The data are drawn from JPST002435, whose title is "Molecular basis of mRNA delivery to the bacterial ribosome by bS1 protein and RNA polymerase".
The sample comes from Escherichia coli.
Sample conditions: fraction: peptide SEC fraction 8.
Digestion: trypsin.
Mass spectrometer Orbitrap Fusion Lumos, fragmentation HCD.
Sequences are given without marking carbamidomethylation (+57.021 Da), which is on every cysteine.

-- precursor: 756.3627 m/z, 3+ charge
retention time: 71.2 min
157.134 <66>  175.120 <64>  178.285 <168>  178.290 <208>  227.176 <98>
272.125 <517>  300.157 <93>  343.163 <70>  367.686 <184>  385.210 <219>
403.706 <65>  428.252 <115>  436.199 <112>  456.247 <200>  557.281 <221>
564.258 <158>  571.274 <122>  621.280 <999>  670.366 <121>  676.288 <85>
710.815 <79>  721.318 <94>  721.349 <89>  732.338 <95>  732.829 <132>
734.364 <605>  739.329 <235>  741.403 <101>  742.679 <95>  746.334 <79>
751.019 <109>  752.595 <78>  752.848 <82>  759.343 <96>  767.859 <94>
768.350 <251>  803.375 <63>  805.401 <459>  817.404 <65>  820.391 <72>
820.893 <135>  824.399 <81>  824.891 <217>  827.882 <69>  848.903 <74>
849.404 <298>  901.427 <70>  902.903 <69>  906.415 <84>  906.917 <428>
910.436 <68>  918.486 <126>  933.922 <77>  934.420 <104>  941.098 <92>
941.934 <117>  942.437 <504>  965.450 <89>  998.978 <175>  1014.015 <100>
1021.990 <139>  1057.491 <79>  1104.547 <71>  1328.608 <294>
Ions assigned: 175.12 y1 +R | 436.20 y3 +NM[Oxidation] | 564.26 y4 +Q | 621.28 y5 +G | 734.36 y6 +L | 367.69 y6 2+ | 805.40 y7 +A | 918.49 y8 +L | 1104.55 y10 +GE | 820.39 y15 2+ | 848.90 y16 2+ +G | 906.42 y17 2+ +D | 941.93 y18 2+ +A | 272.13 b3 +GDV | 385.21 b4 +L | 456.25 b5 +A | 571.27 b6 +D | 557.28 y5-CH4SO | 670.37 y6-CH4SO | 741.40 y7-CH4SO | 428.25 a5 | 300.16 int LAD | 343.16 int GPST | 820.89 y15 2+ isotope
Peptide call: GDVLADGPSTDLGELALGQNM[Oxidation]R with a sodium ion in place of a proton (+21.982 Da); the site is not settled
Assignment confidence: highly likely
Protein: DNA-directed RNA polymerase subunit beta (rpoB, P0A8V4) | Precursor neutral mass: 2266.066 Da